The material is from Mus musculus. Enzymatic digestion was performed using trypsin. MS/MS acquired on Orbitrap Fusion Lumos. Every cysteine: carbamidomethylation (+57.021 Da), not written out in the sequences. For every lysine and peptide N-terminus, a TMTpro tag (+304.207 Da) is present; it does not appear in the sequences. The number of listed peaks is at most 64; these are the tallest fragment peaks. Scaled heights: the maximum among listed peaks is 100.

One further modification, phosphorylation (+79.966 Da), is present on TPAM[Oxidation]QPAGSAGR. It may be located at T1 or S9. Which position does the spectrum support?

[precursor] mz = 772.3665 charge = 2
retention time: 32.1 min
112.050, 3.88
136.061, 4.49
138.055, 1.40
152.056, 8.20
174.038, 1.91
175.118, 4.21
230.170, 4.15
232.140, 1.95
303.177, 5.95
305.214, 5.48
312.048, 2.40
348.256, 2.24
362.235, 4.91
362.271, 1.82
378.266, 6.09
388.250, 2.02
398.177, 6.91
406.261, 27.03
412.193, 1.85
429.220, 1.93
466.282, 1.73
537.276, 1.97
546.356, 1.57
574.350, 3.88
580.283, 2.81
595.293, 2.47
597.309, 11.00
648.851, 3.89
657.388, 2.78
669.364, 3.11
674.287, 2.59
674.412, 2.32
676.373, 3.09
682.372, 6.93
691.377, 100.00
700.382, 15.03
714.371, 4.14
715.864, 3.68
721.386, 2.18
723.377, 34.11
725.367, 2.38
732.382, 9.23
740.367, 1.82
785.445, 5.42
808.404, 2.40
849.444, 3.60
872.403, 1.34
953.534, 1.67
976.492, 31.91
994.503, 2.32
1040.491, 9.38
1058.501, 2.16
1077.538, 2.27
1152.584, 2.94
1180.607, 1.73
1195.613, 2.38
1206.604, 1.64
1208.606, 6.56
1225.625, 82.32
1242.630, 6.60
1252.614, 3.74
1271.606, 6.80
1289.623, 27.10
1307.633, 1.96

The ions b1 at 406.261, b3 at 574.350 and b5 at 849.444 fit S9 and not T1. Answer: S9 (TPAM[Oxidation]QPAGS[Phospho]AGR).

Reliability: 0.99
Peaks accounted for: 723.377 prec-H3PO4++, 406.261 b1, 597.309 y7-H3PO4, 1040.491 y11-H3PO4, 378.266 a1, 303.177 y3, 305.214 whole tag, 785.445 b5-CH4SO, 175.118 y1, 574.350 b3, 849.444 b5, 657.388 b4-CH4SO, 725.367 y8-H3PO4, 721.386 b4, 232.140 y2, 429.220 y5-H3PO4, 740.367 prec-CH4SO++, 953.534 b7-CH4SO, 546.356 a3, 872.403 y9-H3PO4